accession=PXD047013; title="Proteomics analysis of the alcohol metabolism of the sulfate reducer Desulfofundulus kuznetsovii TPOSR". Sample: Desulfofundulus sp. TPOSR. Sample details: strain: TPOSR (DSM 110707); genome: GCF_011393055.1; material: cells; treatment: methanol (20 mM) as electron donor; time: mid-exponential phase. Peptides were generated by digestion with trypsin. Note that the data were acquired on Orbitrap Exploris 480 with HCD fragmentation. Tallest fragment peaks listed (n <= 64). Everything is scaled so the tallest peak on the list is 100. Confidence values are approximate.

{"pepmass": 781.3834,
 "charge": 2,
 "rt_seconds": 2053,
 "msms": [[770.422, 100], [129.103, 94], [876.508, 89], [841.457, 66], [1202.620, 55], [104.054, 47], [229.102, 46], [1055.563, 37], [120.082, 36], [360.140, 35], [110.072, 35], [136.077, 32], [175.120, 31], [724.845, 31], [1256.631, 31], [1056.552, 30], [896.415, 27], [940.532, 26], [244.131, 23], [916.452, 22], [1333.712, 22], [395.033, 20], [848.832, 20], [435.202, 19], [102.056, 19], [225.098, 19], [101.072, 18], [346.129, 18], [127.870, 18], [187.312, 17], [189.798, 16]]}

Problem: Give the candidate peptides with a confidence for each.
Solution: MPMFDVAPVVENGR (near certain)

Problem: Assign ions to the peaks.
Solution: E immonium 102.06, M immonium 104.05, F immonium 120.08, y1 175.12, b2 229.10, b3 360.14, y7 770.42, y8 841.46, y9 940.53, y10 1055.56, y11 1202.62